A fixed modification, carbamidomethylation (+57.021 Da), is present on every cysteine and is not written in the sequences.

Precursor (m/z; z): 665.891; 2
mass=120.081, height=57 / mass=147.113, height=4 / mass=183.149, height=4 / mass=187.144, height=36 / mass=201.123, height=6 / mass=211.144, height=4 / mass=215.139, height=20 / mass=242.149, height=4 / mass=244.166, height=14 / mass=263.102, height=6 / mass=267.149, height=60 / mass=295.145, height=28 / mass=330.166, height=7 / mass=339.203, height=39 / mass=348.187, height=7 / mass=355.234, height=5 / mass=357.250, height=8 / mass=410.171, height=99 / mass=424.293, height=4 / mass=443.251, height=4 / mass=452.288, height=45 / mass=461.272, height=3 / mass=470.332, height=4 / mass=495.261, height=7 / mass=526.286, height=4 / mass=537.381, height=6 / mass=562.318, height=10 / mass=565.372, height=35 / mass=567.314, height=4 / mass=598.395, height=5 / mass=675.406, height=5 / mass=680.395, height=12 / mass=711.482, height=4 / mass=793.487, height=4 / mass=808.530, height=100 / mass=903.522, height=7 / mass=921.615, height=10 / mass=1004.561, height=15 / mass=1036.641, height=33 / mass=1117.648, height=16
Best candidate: FFDIPIQILPK
Reliability: secure, 99%
Other candidates: n/a
PTMs: none
Elemental formula: C67H103N13O15
Calculated monoisotopic mass: 1329.7697 Da
Bond coverage: 9 of 10
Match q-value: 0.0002
From protein: Probable glycerol kinase (LOC113508024, A0A7E5X0U0)
Residues: 221-231
Neutral mass: 1329.767 Da
Peak labels:
y1: 147.113
y2: 244.166
y3: 357.250
y4: 470.332
y5: 598.395
y6: 711.482
y7: 808.530
y8: 921.615
y9: 1036.641
b2: 295.145
b3: 410.171
a2: 267.149
internal IP-CO: 183.149
internal IP: 211.144
internal IQ: 242.149
internal FD: 263.102
internal PIQ: 339.203
internal IQI: 355.234
internal IPIQ: 452.288
internal PIQIL: 565.372
imm. F: 120.081

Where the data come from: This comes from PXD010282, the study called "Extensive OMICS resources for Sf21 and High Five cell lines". Organisms in this study: Spodoptera frugiperda and Trichoplusia ni. The sample: strain: High Five; material: cells; extract: tryptic peptides, high pH reversed-phase prefractionated; method: MaxQuant Andromeda peak list, HCD FTMS. The protease used was trypsin. Multiply charged fragments may be listed at their singly charged m/z, since the data were charge-deconvoluted.